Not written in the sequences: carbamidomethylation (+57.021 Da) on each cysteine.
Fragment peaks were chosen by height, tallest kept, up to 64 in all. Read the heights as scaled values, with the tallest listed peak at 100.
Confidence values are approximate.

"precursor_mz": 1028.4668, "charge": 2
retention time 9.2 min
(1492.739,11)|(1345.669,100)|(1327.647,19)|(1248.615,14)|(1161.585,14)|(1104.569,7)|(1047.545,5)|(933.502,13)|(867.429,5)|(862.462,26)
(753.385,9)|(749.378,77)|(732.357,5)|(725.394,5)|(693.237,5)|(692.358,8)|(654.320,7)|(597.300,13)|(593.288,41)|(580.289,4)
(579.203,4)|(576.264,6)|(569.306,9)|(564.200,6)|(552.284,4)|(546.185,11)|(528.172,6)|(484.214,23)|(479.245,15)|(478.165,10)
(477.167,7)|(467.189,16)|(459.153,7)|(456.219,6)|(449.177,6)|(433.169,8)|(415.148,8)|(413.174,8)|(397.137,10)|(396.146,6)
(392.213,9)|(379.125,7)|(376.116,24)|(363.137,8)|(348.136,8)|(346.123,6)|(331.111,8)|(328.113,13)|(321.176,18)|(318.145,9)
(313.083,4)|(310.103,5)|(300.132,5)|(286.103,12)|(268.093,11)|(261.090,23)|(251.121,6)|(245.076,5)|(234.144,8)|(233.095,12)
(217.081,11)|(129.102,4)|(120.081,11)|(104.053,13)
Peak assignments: 104.053: imm(M) | 120.081: imm(F) | 129.102: y1-H2O | 217.081: internal DT | 233.095: a2 | 234.144: y2 | 245.076: internal ED | 261.090: b2 | 300.132: internal GGNA | 321.176: y3 | 328.113: internal EDT-H2O | 346.123: internal EDT | 376.116: b3 | 392.213: y4 | 413.174: internal PSGGN | 459.153: b4-H2O | 477.167: b4 | 479.245: y5 | 484.214: internal PSGGNA | 546.185: b5-H2O | 564.200: b5 | 576.264: y6-NH3 | 593.288: y6 | 692.358: y7 | 732.357: y8-NH3 | 749.378: y8 | 862.462: y9 | 933.502: y10 | 1047.545: y11 | 1104.569: y12 | 1161.585: y13 | 1248.615: y14 | 1327.647: y15-H2O | 1345.669: y15 | 1492.739: y16
Best match: MEDTSFPSGGNAIGVNSASSK
Match confidence: 99%
Other candidates: n/a
Modified residues: none | Precursor mass error: -1.2 ppm | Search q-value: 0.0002 | Residues the ladder does not order: M1-E2, S20-K21

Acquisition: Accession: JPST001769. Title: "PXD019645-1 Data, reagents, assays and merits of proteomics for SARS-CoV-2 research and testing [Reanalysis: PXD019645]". The digest was prepared with trypsin. Measured on Orbitrap Fusion Lumos.